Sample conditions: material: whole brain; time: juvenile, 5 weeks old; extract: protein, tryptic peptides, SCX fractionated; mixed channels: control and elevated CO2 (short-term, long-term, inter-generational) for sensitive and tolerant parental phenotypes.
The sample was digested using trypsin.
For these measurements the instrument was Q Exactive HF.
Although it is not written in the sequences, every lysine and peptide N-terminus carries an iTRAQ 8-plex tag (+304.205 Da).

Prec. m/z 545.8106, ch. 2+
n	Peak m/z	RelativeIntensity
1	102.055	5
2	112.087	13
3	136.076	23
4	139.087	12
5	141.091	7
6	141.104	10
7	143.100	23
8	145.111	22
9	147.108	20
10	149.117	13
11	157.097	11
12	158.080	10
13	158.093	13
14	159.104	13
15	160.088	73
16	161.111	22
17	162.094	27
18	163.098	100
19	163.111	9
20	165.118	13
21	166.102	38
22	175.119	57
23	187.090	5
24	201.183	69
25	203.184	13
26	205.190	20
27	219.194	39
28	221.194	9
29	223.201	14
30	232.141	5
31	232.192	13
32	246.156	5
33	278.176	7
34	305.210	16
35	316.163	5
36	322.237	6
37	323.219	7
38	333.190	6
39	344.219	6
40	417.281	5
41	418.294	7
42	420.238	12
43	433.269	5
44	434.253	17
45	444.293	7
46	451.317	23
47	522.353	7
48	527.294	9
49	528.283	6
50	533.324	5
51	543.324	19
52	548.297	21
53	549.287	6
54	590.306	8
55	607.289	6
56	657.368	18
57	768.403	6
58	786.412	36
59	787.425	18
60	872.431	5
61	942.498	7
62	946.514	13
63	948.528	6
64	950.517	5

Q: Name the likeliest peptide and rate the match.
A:
- ENPITGR: 95%

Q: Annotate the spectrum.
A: E immonium 102.06, R-17 immonium 112.09, y(1)-17 158.09, y(1) 175.12, y(2) 232.14, tag ion 305.21, y(3)-17 316.16, y(3) 333.19, b(1) 434.25, y(5) 543.32, b(2) 548.30, y(6) 657.37

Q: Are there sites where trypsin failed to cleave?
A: Zero.

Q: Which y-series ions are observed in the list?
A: y1, y2, y3, y5 and y6.